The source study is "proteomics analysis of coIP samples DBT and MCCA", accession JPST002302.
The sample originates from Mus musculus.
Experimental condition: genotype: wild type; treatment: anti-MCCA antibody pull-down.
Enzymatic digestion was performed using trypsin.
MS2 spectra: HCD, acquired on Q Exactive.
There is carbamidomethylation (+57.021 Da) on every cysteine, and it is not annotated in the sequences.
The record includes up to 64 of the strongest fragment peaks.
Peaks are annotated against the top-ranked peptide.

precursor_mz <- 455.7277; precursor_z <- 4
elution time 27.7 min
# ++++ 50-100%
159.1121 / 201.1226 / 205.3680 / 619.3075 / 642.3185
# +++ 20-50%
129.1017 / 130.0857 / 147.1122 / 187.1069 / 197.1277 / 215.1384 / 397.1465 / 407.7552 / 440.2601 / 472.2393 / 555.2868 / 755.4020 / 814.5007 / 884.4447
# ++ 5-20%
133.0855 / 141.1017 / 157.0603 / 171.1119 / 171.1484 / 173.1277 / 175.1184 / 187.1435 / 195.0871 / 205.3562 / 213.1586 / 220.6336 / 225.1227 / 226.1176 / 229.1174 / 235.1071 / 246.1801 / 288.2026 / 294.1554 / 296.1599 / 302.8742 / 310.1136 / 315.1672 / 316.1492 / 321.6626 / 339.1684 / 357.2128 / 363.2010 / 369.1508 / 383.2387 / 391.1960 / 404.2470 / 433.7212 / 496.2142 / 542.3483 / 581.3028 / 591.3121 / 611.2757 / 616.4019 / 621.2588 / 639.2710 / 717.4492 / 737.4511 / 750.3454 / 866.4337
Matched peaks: y(1)-H2O (129.1017) | y(1)-NH3 (130.0857) | y(1) (147.1122) | int(SV-CO) (159.1121) | int(SV) (187.1069) | int(GH) (195.0871) | a(2) (201.1226) | y(4)++ (220.6336) | b(2) (229.1174) | y(2) (246.1801) | int(GHV) (294.1554) | int(DGH) (310.1136) | int(SVE) (316.1492) | y(6)++ (321.6626) | b(3) (357.2128) | y(3) (383.2387) | int(KDF) (391.1960) | int(SDGH) (397.1465) | y(8)-H2O++ (433.7212) | y(4) (440.2601) | b(4) (472.2393) | y(5) (555.2868) | a(5) (591.3121) | b(5) (619.3075) | y(6) (642.3185) | b(6) (750.3454) | y(7) (755.4020) | y(8)-H2O (866.4337) | y(8) (884.4447)
Suggested sequence: DLKDFMSVELSDGHVK
Assignment confidence: almost certain
Elemental formula: C79H126N20O27S; Mass error: -0.3 ppm; Protein match: Laminin subunit alpha-2 (Lama2, Q60675); Position in protein: 2380-2395; Taxon: Mus musculus; Observed mass: 1818.882 Da